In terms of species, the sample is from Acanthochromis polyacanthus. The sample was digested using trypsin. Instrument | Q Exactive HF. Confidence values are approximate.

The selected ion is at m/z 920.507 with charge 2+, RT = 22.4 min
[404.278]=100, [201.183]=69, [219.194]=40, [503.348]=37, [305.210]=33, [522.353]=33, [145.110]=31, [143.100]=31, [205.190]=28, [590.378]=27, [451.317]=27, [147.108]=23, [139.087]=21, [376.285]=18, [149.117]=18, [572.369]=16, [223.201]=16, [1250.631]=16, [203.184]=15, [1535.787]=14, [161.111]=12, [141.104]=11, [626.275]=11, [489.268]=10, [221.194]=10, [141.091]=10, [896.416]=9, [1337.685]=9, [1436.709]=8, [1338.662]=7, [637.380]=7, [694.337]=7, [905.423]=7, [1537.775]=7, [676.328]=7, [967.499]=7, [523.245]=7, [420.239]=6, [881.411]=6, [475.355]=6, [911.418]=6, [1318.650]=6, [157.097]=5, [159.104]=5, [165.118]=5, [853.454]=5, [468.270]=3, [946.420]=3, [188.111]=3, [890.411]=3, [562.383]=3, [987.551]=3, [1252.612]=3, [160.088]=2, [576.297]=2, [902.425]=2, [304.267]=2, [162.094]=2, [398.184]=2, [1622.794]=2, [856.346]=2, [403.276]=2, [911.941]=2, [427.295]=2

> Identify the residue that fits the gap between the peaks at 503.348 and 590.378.
The spacing comes out at 87.030. That corresponds to serine (S), residue mass 87.032.

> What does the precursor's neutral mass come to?
The neutral mass is 1838.999 Da, from (m/z − 1.00728) × 2.

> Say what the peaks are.
451.317 = y1 +K[+304.2054]; 522.353 = y2 +A; 637.380 = y3 +D; 853.454 = y5 +SE; 967.499 = y6 +N; 1250.631 = y8 +PW; 404.278 = b1 +[+304.2054]-V; 503.348 = b2 +V; 590.378 = b3 +S; 987.551 = b6 +PWN; 1318.650 = b9 +SED; 572.369 = b3-H2O; 376.285 = a1; 475.355 = a2; 562.383 = a3; 398.184 = internal-PWN; 305.210 = whole tag

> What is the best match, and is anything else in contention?
[+304.2054]-VVSPWNSEDAK[+304.2054]
P(correct): 99%

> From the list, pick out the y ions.
y1, y2, y3, y5, y6 and y8.

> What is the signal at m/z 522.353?
The m/z 522.353 peak is y2, meaning the last 2 residues (AK), charge 1+.